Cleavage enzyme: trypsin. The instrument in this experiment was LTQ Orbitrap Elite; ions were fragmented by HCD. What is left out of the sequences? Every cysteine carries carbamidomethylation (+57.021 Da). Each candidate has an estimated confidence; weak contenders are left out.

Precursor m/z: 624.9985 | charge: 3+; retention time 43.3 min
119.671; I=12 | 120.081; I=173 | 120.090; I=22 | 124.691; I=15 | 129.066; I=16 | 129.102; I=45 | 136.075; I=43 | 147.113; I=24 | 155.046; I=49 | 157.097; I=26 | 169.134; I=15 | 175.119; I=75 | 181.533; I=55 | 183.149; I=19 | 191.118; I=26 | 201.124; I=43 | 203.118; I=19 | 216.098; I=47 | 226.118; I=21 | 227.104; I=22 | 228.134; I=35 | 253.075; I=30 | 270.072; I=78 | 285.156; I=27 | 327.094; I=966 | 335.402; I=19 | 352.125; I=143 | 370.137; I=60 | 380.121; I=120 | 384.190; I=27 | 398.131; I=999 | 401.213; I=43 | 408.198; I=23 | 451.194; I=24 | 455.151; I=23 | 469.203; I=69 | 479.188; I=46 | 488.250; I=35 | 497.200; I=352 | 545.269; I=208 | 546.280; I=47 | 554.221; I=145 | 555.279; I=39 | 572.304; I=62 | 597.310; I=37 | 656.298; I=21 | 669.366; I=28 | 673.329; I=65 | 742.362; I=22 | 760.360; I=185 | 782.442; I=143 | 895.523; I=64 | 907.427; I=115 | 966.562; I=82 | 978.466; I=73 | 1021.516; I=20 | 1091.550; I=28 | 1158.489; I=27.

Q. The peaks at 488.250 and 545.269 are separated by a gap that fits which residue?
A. The gap equals 57.019 and corresponds to glycine (G), which has a residue mass of 57.021.

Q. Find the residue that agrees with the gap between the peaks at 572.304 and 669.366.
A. The gap amounts to 97.062; the matching residue is proline (P) at residue mass 97.053.

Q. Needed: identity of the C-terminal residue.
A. R (arginine).

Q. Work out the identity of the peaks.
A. 175.119 = y1+; 401.213 = y3+; 488.250 = y4+; 545.269 = y5+; 673.329 = y6+; 760.360 = y7+; 907.427 = y8+; 978.466 = y9+; 1091.550 = y10+; 546.280 = y10++; 572.304 = b5+; 669.366 = b6+; 782.442 = b7+; 895.523 = b8+; 966.562 = b9+; 384.190 = y3-NH3+; 656.298 = y6-NH3+; 555.279 = b5-NH3+; 120.081 = F immonium

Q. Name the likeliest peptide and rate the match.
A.
- KVTNEPILAFSQGSPER (confidence 99%)